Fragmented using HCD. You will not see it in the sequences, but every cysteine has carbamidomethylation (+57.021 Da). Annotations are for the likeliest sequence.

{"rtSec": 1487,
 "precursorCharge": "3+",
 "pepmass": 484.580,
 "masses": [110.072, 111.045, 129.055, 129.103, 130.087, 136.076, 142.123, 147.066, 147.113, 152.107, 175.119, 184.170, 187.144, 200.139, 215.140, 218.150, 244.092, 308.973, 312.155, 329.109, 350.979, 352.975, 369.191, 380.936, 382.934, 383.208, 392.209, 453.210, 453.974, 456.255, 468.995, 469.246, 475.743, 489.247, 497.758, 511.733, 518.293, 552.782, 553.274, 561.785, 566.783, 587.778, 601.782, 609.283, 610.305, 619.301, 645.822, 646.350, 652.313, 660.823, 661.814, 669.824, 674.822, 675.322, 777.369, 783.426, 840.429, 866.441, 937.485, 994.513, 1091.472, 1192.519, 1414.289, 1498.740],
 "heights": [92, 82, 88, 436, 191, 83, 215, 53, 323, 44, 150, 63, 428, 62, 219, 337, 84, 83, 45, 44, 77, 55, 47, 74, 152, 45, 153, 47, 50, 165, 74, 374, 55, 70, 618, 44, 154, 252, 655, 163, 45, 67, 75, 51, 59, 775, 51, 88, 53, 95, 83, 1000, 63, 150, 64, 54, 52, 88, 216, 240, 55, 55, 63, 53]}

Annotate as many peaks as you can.
110.07: Imm-H | 129.10: y(1)-H2O | 130.09: y(1)-NH3 | 147.11: y(1) | 187.14: a(2) | 200.14: y(2)-H2O | 215.14: b(2) | 218.15: y(2) | 244.09: internal-DQ | 312.16: b(3)-H2O | 383.21: y(7)-H2O++ | 392.21: y(7)++ | 469.25: y(9)++ | 489.25: y(10)-NH3++ | 497.76: y(10)++ | 518.29: y(5) | 552.78: y(11)-H2O++ | 553.27: y(11)-NH3++ | 561.79: y(11)++ | 609.28: b(12)-NH3++ | 619.30: y(12)++ | 646.35: y(6) | 660.82: y(13)-H2O++ | 669.82: y(13)++ | 840.43: y(8) | 937.49: y(9) | 994.51: y(10)

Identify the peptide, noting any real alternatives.
ITDQGPGHQSNVAK - 99%

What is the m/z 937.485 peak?
m/z 937.485 is due to y(9), that is, the last 9 residues (PGHQSNVAK), charge 1+.